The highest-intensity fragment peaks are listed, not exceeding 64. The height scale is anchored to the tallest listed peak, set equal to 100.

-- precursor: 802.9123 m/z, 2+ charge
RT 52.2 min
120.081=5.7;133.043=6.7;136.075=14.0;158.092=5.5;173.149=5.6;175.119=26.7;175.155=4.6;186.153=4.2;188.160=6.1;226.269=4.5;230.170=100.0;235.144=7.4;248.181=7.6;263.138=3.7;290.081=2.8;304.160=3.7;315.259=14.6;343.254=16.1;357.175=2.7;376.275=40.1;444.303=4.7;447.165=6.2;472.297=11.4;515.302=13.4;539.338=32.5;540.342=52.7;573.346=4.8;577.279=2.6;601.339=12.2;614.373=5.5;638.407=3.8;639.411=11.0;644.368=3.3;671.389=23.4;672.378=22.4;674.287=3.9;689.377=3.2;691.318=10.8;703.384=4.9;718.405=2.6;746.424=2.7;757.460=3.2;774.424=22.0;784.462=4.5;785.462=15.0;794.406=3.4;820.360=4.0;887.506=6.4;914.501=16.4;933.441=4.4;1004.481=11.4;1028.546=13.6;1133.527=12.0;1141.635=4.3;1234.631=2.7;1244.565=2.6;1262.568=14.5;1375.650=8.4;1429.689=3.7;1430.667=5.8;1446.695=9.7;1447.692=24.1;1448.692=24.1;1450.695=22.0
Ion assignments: Imm-C(cam) 133.04, y1-NH3 158.09, y1 175.12, whole tag 230.17, y2 304.16, a1 315.26, b1 343.25, int(LEN) 357.18, a2 444.30, y3-NH3 447.17, b2 472.30, a3 573.35, y4 577.28, b3 601.34, b4 672.38, y5-NH3 674.29, y5 691.32, a5 757.46, b5 785.46, prec-NH3++ 794.41, y6 820.36, b6 914.50, y7 933.44, y8 1004.48, b7 1028.55, y9 1133.53, b8 1141.64, y10-H2O 1244.57, y10 1262.57
Proposed sequence: (+229.16)-LEEALENLC(+57.02)ER - near certain
Mods: a TMT 6/10/11-plex tag on the N-terminus and carbamidomethylation on C9
Elemental formula: C64[13C]4H114N17[15N]O24S
Bonds covered: 10 of 10
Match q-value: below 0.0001
Species: Homo sapiens
Measured neutral mass: 1603.810 Da

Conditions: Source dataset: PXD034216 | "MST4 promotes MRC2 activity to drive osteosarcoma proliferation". The sample under study is from Homo sapiens. Recorded for this sample: strain: SaOS-2; material: osteosarcoma cells; tmt mix: MST4 overexpression and empty vector control, three replicates each. Digested with trypsin. The instrument was Orbitrap Fusion, and the fragmentation method was HCD.